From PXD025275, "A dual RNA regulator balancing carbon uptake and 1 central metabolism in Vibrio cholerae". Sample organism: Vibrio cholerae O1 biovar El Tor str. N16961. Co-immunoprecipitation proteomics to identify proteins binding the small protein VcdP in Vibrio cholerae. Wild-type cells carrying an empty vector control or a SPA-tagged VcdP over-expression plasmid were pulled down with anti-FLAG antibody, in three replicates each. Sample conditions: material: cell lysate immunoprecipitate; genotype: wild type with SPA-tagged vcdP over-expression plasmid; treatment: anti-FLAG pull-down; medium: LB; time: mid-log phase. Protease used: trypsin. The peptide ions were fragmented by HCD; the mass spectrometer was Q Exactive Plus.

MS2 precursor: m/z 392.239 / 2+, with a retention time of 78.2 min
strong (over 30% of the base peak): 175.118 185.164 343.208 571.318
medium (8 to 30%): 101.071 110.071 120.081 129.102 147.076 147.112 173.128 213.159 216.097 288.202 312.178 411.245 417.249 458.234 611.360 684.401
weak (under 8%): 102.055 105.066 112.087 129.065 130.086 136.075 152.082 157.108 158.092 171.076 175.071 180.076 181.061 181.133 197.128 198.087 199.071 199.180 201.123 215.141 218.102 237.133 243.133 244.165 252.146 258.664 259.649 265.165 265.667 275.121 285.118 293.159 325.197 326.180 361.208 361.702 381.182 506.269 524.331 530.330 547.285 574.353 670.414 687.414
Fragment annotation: {"112.087": "immonium R-NH3", "157.108": "y1-H2O", "158.092": "y1-NH3", "175.118": "y1", "185.164": "a2", "213.159": "b2", "325.197": "y3-H2O", "326.180": "y3-NH3", "343.208": "y3", "458.234": "y4", "571.318": "y5", "684.401": "y6"}
Candidate sequences:
  VLLDPAR, 99%
Modified residues: none | Formula: C35H62N10O10 | Theoretical neutral mass: 782.4650 Da | Backbone bonds with an ion: 5 of 6 | Protein: 23S rRNA (uracil(1939)-C(5))-methyltransferase RlmD (rlmD, Q9KPC1) | Taxon: Vibrio cholerae | Neutral mass: 782.463 Da | Order not fixed by the main ion series: P5-A6